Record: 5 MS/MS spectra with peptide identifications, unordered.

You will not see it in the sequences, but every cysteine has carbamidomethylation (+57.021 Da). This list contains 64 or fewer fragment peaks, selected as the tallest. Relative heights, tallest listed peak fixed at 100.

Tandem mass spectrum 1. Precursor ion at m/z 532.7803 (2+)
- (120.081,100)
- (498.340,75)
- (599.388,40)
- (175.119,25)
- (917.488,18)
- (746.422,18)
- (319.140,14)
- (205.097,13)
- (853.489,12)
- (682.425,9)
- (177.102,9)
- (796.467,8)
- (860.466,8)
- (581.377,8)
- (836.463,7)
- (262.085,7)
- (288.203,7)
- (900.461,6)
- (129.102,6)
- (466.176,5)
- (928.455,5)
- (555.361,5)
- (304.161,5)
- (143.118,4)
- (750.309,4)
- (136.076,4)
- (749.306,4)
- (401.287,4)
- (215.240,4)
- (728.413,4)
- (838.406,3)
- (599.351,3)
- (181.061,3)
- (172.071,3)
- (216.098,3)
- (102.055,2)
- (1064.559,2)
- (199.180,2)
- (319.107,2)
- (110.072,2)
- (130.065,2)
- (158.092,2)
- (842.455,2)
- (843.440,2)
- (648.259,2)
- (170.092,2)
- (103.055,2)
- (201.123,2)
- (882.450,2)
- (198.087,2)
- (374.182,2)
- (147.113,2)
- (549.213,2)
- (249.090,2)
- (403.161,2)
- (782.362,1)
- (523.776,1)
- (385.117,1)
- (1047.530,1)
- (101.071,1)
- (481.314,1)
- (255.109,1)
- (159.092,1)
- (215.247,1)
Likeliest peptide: FGNM[+15.9949]TPLLR
Est. probability: 0.99
Annotated peaks:
- (120.081,100) = immonium F
- (498.340,75) = y4
- (599.388,40) = y5
- (175.119,25) = y1
- (917.488,18) = y8
- (746.422,18) = y6
- (319.140,14) = b3
- (205.097,13) = b2
- (853.489,12) = y8-CH4SO
- (682.425,9) = y6-CH4SO
- (177.102,9) = a2
- (796.467,8) = y7-CH4SO
- (860.466,8) = y7
- (581.377,8) = y5-H2O
- (836.463,7) = unassigned
- (262.085,7) = internal NM[+15.9949]
- (288.203,7) = y2
- (900.461,6) = y8-NH3
- (129.102,6) = unassigned
- (466.176,5) = b4
- (928.455,5) = unassigned
- (555.361,5) = unassigned
- (304.161,5) = unassigned
- (143.118,4) = unassigned
- (750.309,4) = unassigned
- (136.076,4) = unassigned
- (749.306,4) = unassigned
- (401.287,4) = y3
- (215.240,4) = unassigned
- (728.413,4) = y6-H2O
- (838.406,3) = unassigned
- (599.351,3) = unassigned
- (181.061,3) = unassigned
- (172.071,3) = internal GN
- (216.098,3) = unassigned
- (102.055,2) = unassigned
- (1064.559,2) = prec
- (199.180,2) = unassigned
- (319.107,2) = internal GNM[+15.9949]
- (110.072,2) = unassigned
- (130.065,2) = unassigned
- (158.092,2) = y1-NH3
- (842.455,2) = y7-H2O
- (843.440,2) = y7-NH3
- (648.259,2) = unassigned
- (170.092,2) = unassigned
- (103.055,2) = unassigned
- (201.123,2) = unassigned
- (882.450,2) = unassigned
- (198.087,2) = unassigned
- (374.182,2) = unassigned
- (147.113,2) = unassigned
- (549.213,2) = b5-H2O
- (249.090,2) = internal M[+15.9949]T
- (403.161,2) = unassigned
- (782.362,1) = unassigned
- (523.776,1) = prec-H2O++
- (385.117,1) = unassigned
- (1047.530,1) = unassigned
- (101.071,1) = unassigned
- (481.314,1) = y4-NH3
- (255.109,1) = unassigned
- (159.092,1) = unassigned
- (215.247,1) = unassigned

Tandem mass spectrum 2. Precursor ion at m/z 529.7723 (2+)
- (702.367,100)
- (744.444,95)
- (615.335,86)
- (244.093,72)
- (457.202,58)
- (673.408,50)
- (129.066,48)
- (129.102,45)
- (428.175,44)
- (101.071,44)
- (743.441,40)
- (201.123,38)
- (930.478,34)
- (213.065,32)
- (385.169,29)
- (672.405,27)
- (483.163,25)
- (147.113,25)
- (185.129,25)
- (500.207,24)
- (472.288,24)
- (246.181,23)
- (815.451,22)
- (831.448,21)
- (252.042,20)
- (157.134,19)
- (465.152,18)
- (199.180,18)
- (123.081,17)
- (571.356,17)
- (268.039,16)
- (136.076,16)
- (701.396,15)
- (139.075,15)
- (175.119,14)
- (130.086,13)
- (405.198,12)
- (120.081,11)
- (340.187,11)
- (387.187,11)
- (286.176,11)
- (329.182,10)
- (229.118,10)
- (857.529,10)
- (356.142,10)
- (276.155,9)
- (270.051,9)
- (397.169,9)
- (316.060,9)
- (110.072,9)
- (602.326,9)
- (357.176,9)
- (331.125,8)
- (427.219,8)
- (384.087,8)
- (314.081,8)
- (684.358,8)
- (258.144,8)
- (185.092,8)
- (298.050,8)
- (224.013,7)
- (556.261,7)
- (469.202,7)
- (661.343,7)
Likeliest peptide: GADLSPLEEK
Est. probability: 0.99
Annotated peaks:
- (702.367,100) = y6
- (744.444,95) = unassigned
- (615.335,86) = y5
- (244.093,72) = b3
- (457.202,58) = unassigned
- (673.408,50) = unassigned
- (129.066,48) = b2
- (129.102,45) = y1-H2O
- (428.175,44) = unassigned
- (101.071,44) = a2
- (743.441,40) = unassigned
- (201.123,38) = unassigned
- (930.478,34) = y8
- (213.065,32) = unassigned
- (385.169,29) = unassigned
- (672.405,27) = unassigned
- (483.163,25) = unassigned
- (147.113,25) = y1
- (185.129,25) = unassigned
- (500.207,24) = unassigned
- (472.288,24) = unassigned
- (246.181,23) = unassigned
- (815.451,22) = y7
- (831.448,21) = unassigned
- (252.042,20) = unassigned
- (157.134,19) = unassigned
- (465.152,18) = unassigned
- (199.180,18) = unassigned
- (123.081,17) = unassigned
- (571.356,17) = unassigned
- (268.039,16) = unassigned
- (136.076,16) = unassigned
- (701.396,15) = unassigned
- (139.075,15) = unassigned
- (175.119,14) = unassigned
- (130.086,13) = y1-NH3
- (405.198,12) = y3
- (120.081,11) = unassigned
- (340.187,11) = internal PLE
- (387.187,11) = y3-H2O
- (286.176,11) = unassigned
- (329.182,10) = a4
- (229.118,10) = unassigned
- (857.529,10) = unassigned
- (356.142,10) = unassigned
- (276.155,9) = y2
- (270.051,9) = unassigned
- (397.169,9) = unassigned
- (316.060,9) = unassigned
- (110.072,9) = unassigned
- (602.326,9) = unassigned
- (357.176,9) = b4
- (331.125,8) = unassigned
- (427.219,8) = internal SPLE
- (384.087,8) = unassigned
- (314.081,8) = unassigned
- (684.358,8) = y6-H2O
- (258.144,8) = y2-H2O
- (185.092,8) = unassigned
- (298.050,8) = unassigned
- (224.013,7) = unassigned
- (556.261,7) = unassigned
- (469.202,7) = unassigned
- (661.343,7) = unassigned

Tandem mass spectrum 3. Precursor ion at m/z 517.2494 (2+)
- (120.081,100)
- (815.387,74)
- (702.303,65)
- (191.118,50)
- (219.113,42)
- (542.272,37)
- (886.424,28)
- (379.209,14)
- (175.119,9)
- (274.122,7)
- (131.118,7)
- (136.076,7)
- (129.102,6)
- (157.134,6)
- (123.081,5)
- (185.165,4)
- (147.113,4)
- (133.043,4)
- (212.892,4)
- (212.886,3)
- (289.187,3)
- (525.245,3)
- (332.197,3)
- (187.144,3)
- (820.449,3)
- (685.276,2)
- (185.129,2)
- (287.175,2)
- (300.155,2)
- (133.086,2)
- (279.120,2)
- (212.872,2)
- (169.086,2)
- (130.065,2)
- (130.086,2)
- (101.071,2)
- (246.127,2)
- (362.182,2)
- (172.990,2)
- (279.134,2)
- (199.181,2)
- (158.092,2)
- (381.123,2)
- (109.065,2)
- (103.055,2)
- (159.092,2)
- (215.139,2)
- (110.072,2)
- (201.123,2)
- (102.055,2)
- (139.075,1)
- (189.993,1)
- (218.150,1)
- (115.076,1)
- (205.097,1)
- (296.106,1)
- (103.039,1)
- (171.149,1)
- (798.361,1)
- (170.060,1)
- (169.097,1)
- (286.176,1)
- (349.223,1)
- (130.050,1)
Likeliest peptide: FALCYGFR
Est. probability: 0.99
Annotated peaks:
- (120.081,100) = immonium F
- (815.387,74) = y6
- (702.303,65) = y5
- (191.118,50) = a2
- (219.113,42) = b2
- (542.272,37) = y4
- (886.424,28) = y7
- (379.209,14) = y3
- (175.119,9) = y1
- (274.122,7) = internal LC
- (131.118,7) = unassigned
- (136.076,7) = immonium Y
- (129.102,6) = unassigned
- (157.134,6) = internal AL-CO
- (123.081,5) = unassigned
- (185.165,4) = unassigned
- (147.113,4) = unassigned
- (133.043,4) = immonium C(cam)
- (212.892,4) = unassigned
- (212.886,3) = unassigned
- (289.187,3) = unassigned
- (525.245,3) = y4-NH3
- (332.197,3) = b3
- (187.144,3) = unassigned
- (820.449,3) = unassigned
- (685.276,2) = y5-NH3
- (185.129,2) = internal AL
- (287.175,2) = unassigned
- (300.155,2) = unassigned
- (133.086,2) = unassigned
- (279.120,2) = unassigned
- (212.872,2) = unassigned
- (169.086,2) = unassigned
- (130.065,2) = unassigned
- (130.086,2) = unassigned
- (101.071,2) = unassigned
- (246.127,2) = internal LC-CO
- (362.182,2) = y3-NH3
- (172.990,2) = unassigned
- (279.134,2) = unassigned
- (199.181,2) = unassigned
- (158.092,2) = y1-NH3
- (381.123,2) = internal CYG
- (109.065,2) = unassigned
- (103.055,2) = unassigned
- (159.092,2) = unassigned
- (215.139,2) = unassigned
- (110.072,2) = unassigned
- (201.123,2) = unassigned
- (102.055,2) = unassigned
- (139.075,1) = unassigned
- (189.993,1) = unassigned
- (218.150,1) = unassigned
- (115.076,1) = unassigned
- (205.097,1) = internal GF
- (296.106,1) = unassigned
- (103.039,1) = unassigned
- (171.149,1) = unassigned
- (798.361,1) = y6-NH3
- (170.060,1) = unassigned
- (169.097,1) = unassigned
- (286.176,1) = unassigned
- (349.223,1) = unassigned
- (130.050,1) = unassigned

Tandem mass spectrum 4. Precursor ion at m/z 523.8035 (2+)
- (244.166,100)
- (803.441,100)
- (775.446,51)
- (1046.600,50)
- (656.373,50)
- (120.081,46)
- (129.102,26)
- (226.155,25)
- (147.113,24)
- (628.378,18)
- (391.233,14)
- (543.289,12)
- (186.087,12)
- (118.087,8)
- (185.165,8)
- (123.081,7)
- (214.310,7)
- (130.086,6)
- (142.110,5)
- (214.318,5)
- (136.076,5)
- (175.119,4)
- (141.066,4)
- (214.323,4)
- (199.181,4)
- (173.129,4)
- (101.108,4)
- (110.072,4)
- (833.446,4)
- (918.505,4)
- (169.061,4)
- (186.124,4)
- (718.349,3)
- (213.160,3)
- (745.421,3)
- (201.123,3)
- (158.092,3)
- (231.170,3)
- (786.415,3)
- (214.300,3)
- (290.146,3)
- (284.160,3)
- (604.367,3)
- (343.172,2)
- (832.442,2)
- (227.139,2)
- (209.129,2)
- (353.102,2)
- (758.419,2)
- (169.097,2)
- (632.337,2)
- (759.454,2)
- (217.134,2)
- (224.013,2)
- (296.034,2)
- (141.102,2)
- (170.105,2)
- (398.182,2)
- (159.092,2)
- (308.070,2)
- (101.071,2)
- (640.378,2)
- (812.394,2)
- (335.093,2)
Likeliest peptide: RGELSIFPK
Est. probability: 0.99
Annotated peaks:
- (244.166,100) = y2
- (803.441,100) = b7
- (775.446,51) = a7
- (1046.600,50) = prec
- (656.373,50) = b6
- (120.081,46) = immonium F
- (129.102,26) = y1-H2O
- (226.155,25) = y2-H2O
- (147.113,24) = y1
- (628.378,18) = a6
- (391.233,14) = y3
- (543.289,12) = b5
- (186.087,12) = unassigned
- (118.087,8) = unassigned
- (185.165,8) = unassigned
- (123.081,7) = unassigned
- (214.310,7) = unassigned
- (130.086,6) = y1-NH3
- (142.110,5) = unassigned
- (214.318,5) = unassigned
- (136.076,5) = unassigned
- (175.119,4) = unassigned
- (141.066,4) = unassigned
- (214.323,4) = unassigned
- (199.181,4) = unassigned
- (173.129,4) = internal LS-CO
- (101.108,4) = immonium K
- (110.072,4) = unassigned
- (833.446,4) = unassigned
- (918.505,4) = unassigned
- (169.061,4) = unassigned
- (186.124,4) = unassigned
- (718.349,3) = unassigned
- (213.160,3) = unassigned
- (745.421,3) = unassigned
- (201.123,3) = internal LS
- (158.092,3) = unassigned
- (231.170,3) = unassigned
- (786.415,3) = b7-NH3
- (214.300,3) = unassigned
- (290.146,3) = unassigned
- (284.160,3) = unassigned
- (604.367,3) = unassigned
- (343.172,2) = b3
- (832.442,2) = unassigned
- (227.139,2) = y2-NH3
- (209.129,2) = unassigned
- (353.102,2) = unassigned
- (758.419,2) = unassigned
- (169.097,2) = unassigned
- (632.337,2) = unassigned
- (759.454,2) = unassigned
- (217.134,2) = unassigned
- (224.013,2) = unassigned
- (296.034,2) = unassigned
- (141.102,2) = unassigned
- (170.105,2) = unassigned
- (398.182,2) = unassigned
- (159.092,2) = unassigned
- (308.070,2) = unassigned
- (101.071,2) = unassigned
- (640.378,2) = unassigned
- (812.394,2) = unassigned
- (335.093,2) = unassigned

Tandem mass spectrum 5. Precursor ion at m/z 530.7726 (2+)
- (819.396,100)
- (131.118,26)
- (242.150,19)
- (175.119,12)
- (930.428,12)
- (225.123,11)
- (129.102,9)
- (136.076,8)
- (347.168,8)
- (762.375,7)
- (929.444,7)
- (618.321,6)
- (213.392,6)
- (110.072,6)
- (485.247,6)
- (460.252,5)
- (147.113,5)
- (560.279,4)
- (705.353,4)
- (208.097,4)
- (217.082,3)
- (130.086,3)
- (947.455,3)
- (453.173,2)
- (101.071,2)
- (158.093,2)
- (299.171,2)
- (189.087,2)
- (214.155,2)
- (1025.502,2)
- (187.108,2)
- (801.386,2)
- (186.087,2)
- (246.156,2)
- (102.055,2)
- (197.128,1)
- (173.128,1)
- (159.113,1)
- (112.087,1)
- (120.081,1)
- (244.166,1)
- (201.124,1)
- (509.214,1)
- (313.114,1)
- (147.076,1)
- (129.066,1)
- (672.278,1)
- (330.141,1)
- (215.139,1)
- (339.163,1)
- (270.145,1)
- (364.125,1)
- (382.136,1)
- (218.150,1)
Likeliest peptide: LQGGSSAIGDR
Est. probability: 0.99
Annotated peaks:
- (819.396,100) = y9
- (131.118,26) = unassigned
- (242.150,19) = b2
- (175.119,12) = y1
- (930.428,12) = y10-NH3
- (225.123,11) = b2-NH3
- (129.102,9) = unassigned
- (136.076,8) = unassigned
- (347.168,8) = y3
- (762.375,7) = y8
- (929.444,7) = y10-H2O
- (618.321,6) = y6
- (213.392,6) = unassigned
- (110.072,6) = unassigned
- (485.247,6) = unassigned
- (460.252,5) = y4
- (147.113,5) = unassigned
- (560.279,4) = unassigned
- (705.353,4) = y7
- (208.097,4) = unassigned
- (217.082,3) = unassigned
- (130.086,3) = unassigned
- (947.455,3) = y10
- (453.173,2) = unassigned
- (101.071,2) = immonium Q
- (158.093,2) = y1-NH3
- (299.171,2) = b3
- (189.087,2) = unassigned
- (214.155,2) = a2
- (1025.502,2) = unassigned
- (187.108,2) = unassigned
- (801.386,2) = y9-H2O
- (186.087,2) = internal QG
- (246.156,2) = unassigned
- (102.055,2) = unassigned
- (197.128,1) = unassigned
- (173.128,1) = unassigned
- (159.113,1) = unassigned
- (112.087,1) = immonium R-NH3
- (120.081,1) = unassigned
- (244.166,1) = unassigned
- (201.124,1) = unassigned
- (509.214,1) = unassigned
- (313.114,1) = unassigned
- (147.076,1) = unassigned
- (129.066,1) = unassigned
- (672.278,1) = unassigned
- (330.141,1) = y3-NH3
- (215.139,1) = unassigned
- (339.163,1) = b4-NH3
- (270.145,1) = unassigned
- (364.125,1) = unassigned
- (382.136,1) = unassigned
- (218.150,1) = unassigned

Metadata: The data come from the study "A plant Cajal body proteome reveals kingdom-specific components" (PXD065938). The sample is from Nicotiana benthamiana. The study isolates plant Cajal bodies from Nicotiana benthamiana leaves by fluorescence-activated nuclei and particle sorting of coilin-GFP-labelled particles and profiles them by label-free proteomics against nuclear input and negative-control samples. TurboID proximity labelling with Cajal body proteins as baits, against free TurboID, complements the isolated proteome. The deposited runs are search-engine peak list partitions, each pooling spectra from all samples of one experiment. Recorded for this sample: material: leaf; extract: streptavidin-enriched biotinylated proteins; treatment: biotin labelling; method: Q Exactive HF, top7; pooled peak list. enzyme=trypsin. Where isotope peaks gave a fragment's charge, it was converted to its singly charged m/z.